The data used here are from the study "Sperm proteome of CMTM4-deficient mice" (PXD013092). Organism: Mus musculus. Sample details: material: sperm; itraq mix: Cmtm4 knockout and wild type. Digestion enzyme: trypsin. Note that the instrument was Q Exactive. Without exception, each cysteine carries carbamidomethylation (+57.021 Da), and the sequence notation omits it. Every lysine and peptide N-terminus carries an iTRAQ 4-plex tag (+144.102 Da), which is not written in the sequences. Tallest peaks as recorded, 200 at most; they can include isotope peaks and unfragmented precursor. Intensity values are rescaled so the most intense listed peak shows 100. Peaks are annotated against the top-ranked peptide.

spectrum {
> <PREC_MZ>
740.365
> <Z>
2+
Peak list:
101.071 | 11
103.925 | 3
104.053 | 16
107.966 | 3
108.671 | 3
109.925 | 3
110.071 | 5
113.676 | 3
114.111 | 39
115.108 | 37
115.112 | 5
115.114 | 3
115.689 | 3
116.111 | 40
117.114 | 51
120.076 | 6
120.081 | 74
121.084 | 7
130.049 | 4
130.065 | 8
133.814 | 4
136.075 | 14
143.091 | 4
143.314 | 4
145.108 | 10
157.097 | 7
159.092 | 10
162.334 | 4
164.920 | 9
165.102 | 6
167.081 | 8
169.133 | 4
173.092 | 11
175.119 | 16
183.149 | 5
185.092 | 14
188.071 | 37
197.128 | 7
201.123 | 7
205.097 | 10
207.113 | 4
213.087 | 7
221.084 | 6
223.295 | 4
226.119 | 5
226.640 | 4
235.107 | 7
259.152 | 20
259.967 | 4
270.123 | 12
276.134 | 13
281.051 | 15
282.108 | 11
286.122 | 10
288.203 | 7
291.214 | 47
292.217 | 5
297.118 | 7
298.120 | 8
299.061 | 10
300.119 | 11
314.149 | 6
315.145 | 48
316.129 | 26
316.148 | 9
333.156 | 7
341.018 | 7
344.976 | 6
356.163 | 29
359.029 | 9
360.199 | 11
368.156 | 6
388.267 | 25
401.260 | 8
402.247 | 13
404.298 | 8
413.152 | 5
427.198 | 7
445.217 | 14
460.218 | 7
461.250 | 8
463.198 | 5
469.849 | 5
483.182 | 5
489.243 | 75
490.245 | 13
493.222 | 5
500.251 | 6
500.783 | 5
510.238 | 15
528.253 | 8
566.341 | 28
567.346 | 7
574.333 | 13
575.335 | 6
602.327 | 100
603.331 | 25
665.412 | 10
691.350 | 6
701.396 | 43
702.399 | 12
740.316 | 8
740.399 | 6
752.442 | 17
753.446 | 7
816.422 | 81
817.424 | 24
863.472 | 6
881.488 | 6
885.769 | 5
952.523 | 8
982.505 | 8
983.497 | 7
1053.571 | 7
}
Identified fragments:
Q immonium: 101.071
reporter: 114.111
reporter: 115.108
reporter: 115.112
reporter: 115.114
reporter: 116.111
reporter: 117.114
F immonium: 120.081
F immonium isotope: 121.084
cleaved tag: 145.108
W immonium: 159.092
y1+: 205.097
b1+: 259.152
int DPS-H2O: 282.108
int DPS: 300.119
y2-H2O+: 315.145
y2-NH3+: 316.129
y2-H2O+ isotope: 316.148
y2+: 333.156
b2+: 360.199
int PSFQ: 460.218
a3+: 461.250
y3-NH3+: 463.198
b3+: 489.243
b3+ isotope: 490.245
a4+: 574.333
a4+ isotope: 575.335
b4+: 602.327
b4+ isotope: 603.331
b5+: 701.396
b5+ isotope: 702.399
b6+: 816.422
b6+ isotope: 817.424
b8-H2O+: 982.505
Putative peptide: NTELVDPSFQW (confident, 99%)
Modifications: only the fixed ones
Molecular formula: C65[13C]3H98N15[15N]O21
Calculated mass: 1478.7163 Da
Intensity explained: 55%
Bond coverage: 8 of 10
Organism: Mus musculus
Measured neutral mass: 1478.715 Da